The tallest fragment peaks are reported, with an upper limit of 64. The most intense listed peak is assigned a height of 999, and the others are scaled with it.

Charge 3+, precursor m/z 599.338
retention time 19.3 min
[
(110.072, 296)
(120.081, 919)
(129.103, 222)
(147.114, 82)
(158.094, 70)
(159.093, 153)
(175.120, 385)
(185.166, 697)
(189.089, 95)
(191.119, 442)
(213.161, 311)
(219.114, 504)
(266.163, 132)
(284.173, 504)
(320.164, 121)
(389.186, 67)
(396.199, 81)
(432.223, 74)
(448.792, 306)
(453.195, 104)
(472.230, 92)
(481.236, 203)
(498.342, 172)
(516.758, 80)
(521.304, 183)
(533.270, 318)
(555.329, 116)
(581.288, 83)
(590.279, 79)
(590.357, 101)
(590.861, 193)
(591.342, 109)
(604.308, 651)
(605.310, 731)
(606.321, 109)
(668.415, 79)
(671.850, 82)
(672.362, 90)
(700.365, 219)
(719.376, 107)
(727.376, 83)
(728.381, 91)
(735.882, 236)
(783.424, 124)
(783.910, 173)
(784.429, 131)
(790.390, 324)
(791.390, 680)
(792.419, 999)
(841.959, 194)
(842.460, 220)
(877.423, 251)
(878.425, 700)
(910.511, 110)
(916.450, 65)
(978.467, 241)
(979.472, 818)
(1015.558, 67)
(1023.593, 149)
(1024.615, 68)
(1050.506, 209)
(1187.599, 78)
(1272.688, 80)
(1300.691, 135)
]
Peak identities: 147.11 is y1, 284.17 is y2, 555.33 is y5, 668.42 is y6, 671.85 is y12(2+), 735.88 is y13(2+), 792.42 is y14(2+), 841.96 is y15(2+), 213.16 is b2, 700.37 is b13(2+), 129.10 is y1-18, 266.16 is y2-18, 727.38 is y13-17(2+), 783.42 is y14-18(2+), 783.91 is y14-17(2+), 185.17 is a2, 110.07 is immonium H, 842.46 is y15(2+) 13C
Sequences that fit:
  LVLQDRGNMTLTGIHK (0.99)
Calculated mass: 1794.9774 Da
Share of listed intensity explained: 31%
Protein match: Sporulation protein YabP (DEACI_0536, A0A8S0WE71)
Position in protein: 20-35
Protein's organism: Acididesulfobacillus acetoxydans
Precursor neutral mass: 1794.992 Da
Order not fixed by the main ion series: D5-T10, T12-G13
Likely also present: FATSWATQER [z=2] - 175.12 is y1, 219.11 is b2, 320.16 is b3, 432.22 is y3, 533.27 is y4, 604.31 is y5, 790.39 is y6, 877.42 is y7, 978.47 is y8

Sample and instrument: Species of origin: Acididesulfobacillus acetoxydans. Proteolysis was carried out with trypsin. The peptide ions were fragmented by HCD; the mass spectrometer was Orbitrap Exploris 480.